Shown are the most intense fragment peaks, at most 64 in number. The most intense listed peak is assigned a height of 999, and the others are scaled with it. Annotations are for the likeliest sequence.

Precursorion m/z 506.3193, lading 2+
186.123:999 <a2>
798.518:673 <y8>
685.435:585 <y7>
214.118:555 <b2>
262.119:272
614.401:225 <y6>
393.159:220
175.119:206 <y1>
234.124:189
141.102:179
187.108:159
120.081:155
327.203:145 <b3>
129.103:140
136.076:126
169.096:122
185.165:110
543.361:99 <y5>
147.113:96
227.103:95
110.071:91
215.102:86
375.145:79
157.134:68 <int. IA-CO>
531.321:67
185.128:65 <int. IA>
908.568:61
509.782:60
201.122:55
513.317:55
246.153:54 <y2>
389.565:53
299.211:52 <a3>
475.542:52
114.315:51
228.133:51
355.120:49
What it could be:
1. NVIAAALLAR (confidence 0.99)
Chemical formula: C45H82N14O12 | Monoisotopic mass: 1010.6237 Da | Precursor mass error: +0.4 ppm | Bond coverage: 6 of 9 | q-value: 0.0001 | Protein: aconitate hydratase (acnA1, Q1LN08) | Residues: 414-423 | Observed mass: 1010.624 Da

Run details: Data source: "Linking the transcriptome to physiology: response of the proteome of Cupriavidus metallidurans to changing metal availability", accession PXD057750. Sample: Cupriavidus metallidurans CH34. The protease used was trypsin. Instrument and fragmentation method: Orbitrap Exploris 480, HCD.